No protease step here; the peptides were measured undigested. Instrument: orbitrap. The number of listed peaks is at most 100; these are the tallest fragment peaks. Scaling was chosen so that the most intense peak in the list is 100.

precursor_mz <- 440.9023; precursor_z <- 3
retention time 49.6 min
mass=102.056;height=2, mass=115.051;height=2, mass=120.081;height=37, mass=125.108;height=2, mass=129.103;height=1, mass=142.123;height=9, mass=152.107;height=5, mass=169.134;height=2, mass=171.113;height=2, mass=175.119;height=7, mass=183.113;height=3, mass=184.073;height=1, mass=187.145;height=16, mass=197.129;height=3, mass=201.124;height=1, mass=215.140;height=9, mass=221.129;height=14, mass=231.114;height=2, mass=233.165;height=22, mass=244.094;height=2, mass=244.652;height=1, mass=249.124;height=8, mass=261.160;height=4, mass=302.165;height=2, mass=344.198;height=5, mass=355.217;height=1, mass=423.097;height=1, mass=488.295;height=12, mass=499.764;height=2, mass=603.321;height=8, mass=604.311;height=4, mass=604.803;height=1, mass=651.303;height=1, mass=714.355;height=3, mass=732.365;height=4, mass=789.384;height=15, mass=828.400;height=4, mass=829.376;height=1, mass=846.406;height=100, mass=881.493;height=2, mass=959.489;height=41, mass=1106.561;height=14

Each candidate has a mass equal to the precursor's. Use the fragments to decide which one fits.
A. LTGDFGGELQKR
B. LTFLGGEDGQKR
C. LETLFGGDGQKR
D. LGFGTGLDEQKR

(B)
Series b and y, matched ions: 4 for A, 12 for B, 6 for C and 3 for D.

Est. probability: 0.99
Labelled peaks: 102.056 imm(E) | 115.051 int(GG) | 120.081 imm(F) | 171.113 int(LG) | 175.119 y(1) | 187.145 a(2) | 197.129 b(2)-H2O | 215.140 b(2) | 221.129 int(TF-CO) | 231.114 int(TF-H2O) | 233.165 int(FL-CO) | 244.094 int(GGE) | 244.652 y(4)²⁺ | 249.124 int(TF) | 261.160 int(FL) | 302.165 y(5)²⁺ | 344.198 b(3)-H2O | 488.295 y(4) | 603.321 y(5) | 604.311 y(11)²⁺ | 714.355 y(6)-H2O | 732.365 y(6) | 789.384 y(7) | 828.400 y(8)-H2O | 829.376 y(8)-NH3 | 846.406 y(8) | 959.489 y(9) | 1106.561 y(10)